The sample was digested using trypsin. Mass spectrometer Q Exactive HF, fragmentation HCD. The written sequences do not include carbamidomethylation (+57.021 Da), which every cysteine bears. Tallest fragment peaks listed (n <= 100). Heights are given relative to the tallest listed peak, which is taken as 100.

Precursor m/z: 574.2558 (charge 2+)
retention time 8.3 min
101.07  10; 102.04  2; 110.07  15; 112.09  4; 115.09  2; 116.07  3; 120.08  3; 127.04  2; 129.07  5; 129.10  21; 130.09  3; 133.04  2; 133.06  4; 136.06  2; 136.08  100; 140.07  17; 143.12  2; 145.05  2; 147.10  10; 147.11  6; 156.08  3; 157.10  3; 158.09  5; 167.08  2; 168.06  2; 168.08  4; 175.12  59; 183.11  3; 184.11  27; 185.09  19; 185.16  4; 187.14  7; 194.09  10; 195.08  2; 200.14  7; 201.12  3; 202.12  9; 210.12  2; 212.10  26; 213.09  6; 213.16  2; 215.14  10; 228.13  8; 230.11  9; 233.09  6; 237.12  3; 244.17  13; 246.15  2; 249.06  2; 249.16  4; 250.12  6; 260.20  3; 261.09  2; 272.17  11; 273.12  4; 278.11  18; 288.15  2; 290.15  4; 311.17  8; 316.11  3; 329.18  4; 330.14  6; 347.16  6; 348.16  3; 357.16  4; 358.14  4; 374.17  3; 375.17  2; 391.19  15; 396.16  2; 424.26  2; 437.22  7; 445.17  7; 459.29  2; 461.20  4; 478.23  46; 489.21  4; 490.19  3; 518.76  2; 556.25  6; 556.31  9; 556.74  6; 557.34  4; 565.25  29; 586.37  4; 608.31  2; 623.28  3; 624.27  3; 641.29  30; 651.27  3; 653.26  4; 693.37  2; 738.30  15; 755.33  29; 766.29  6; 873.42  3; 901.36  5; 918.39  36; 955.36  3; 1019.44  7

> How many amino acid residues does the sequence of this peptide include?
Length: 9 residues.

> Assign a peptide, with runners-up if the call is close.
QTYNYSTDR
Est. probability: 0.99

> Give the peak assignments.
| m/z | ion |
|---|---|
| 175.12 | y1 |
| 290.15 | y2 |
| 391.19 | y3 |
| 478.23 | y4 |
| 641.29 | y5 |
| 755.33 | y6 |
| 918.39 | y7 |
| 1019.44 | y8 |
| 230.11 | b2 |
| 158.09 | y1-NH3 |
| 273.12 | y2-NH3 |
| 374.17 | y3-NH3 |
| 461.20 | y4-NH3 |
| 623.28 | y5-H2O |
| 738.30 | y6-NH3 |
| 901.36 | y7-NH3 |
| 212.10 | b2-H2O |
| 213.09 | b2-NH3 |
| 375.17 | b3-H2O |
| 489.21 | b4-H2O |
| 490.19 | b4-NH3 |
| 653.26 | b5-NH3 |
| 101.07 | a1 |
| 202.12 | a2 |
| 565.25 | precursor-H2O²⁺ |
| 250.12 | internal YN-CO |
| 278.11 | internal YN |
| 112.09 | imm R-NH3 |
| 136.08 | imm Y |